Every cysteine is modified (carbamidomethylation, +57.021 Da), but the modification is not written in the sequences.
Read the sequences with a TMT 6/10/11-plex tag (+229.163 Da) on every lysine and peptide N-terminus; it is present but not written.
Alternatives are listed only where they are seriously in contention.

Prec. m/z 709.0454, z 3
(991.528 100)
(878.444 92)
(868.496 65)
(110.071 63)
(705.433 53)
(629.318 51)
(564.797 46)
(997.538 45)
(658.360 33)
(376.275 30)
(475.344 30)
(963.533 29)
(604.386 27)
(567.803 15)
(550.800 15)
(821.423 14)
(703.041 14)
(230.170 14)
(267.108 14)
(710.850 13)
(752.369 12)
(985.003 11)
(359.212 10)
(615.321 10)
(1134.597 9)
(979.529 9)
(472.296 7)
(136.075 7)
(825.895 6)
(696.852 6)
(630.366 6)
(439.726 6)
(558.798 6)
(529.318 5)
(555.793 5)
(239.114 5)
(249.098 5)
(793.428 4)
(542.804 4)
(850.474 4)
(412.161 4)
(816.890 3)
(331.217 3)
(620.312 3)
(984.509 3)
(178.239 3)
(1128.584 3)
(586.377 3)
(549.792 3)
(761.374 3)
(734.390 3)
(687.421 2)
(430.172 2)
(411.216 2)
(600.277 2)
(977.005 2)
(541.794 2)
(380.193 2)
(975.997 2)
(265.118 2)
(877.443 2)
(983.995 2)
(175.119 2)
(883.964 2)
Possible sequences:
- ELGEYGLHEYTEVK	confident
PTMs: only the fixed ones; Molecular formula: C91[13C]8H151N19[15N]2O30; Monoisotopic mass: 2124.1145 Da; Error: -0.1 ppm; Bonds covered: 13 of 13; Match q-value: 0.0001; Protein: Aldehyde dehydrogenase domain-containing protein (ALDH1A1, A0ABI7Y9T4); Residues: 477-490; Measured neutral mass: 2124.114 Da; Order not fixed by the main ion series: none
Assigned peaks:
(991.528 100) = b7
(878.444 92) = b6
(868.496 65) = y5
(110.071 63) = Imm-H
(705.433 53) = y4
(629.318 51) = b9++
(564.797 46) = b8++
(997.538 45) = y6
(658.360 33) = b4
(376.275 30) = y1
(475.344 30) = y2
(963.533 29) = a7
(604.386 27) = y3
(567.803 15) = y7++
(550.800 15) = ?
(821.423 14) = b5
(703.041 14) = prec-H2O+++
(230.170 14) = whole tag
(267.108 14) = internal HE
(710.850 13) = b10++
(752.369 12) = b11-H2O++
(985.003 11) = ?
(359.212 10) = b1
(615.321 10) = ?
(1134.597 9) = y7
(979.529 9) = y6-H2O
(472.296 7) = b2
(136.075 7) = Imm-Y
(825.895 6) = b12++
(696.852 6) = ?
(630.366 6) = a4
(439.726 6) = ?
(558.798 6) = y7-H2O++
(529.318 5) = b3
(555.793 5) = b8-H2O++
(239.114 5) = internal HE-CO
(249.098 5) = internal HE-H2O
(793.428 4) = a5
(542.804 4) = ?
(850.474 4) = ?
(412.161 4) = internal HEY-H2O
(816.890 3) = b12-H2O++
(331.217 3) = a1
(620.312 3) = b9-H2O++
(984.509 3) = ?
(178.239 3) = ?
(1128.584 3) = b8
(586.377 3) = y3-H2O
(549.792 3) = ?
(761.374 3) = b11++
(734.390 3) = y10++
(687.421 2) = y4-H2O
(430.172 2) = internal HEY
(411.216 2) = ?
(600.277 2) = ?
(977.005 2) = ?
(541.794 2) = ?
(380.193 2) = internal LHE
(975.997 2) = ?
(265.118 2) = internal YT
(877.443 2) = ?
(983.995 2) = ?
(175.119 2) = ?
(883.964 2) = y13++

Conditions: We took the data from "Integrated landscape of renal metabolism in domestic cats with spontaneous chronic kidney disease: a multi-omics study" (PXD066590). Organism of origin: Felis catus. The study profiles metabolic reprogramming in the kidneys of domestic cats with spontaneous chronic kidney disease, comparing healthy controls, early-stage (IRIS 1/2) and late-stage (IRIS 3/4) CKD. Renal cortex and medulla proteomes were measured with TMT 6-plex multiplexing, with pooled reference channels in every set, alongside serum metabolomics and tissue RNA-seq. Experimental condition: material: kidney medulla. Enzymatic digestion was performed using trypsin. Mass spectrometer: Orbitrap Fusion Lumos.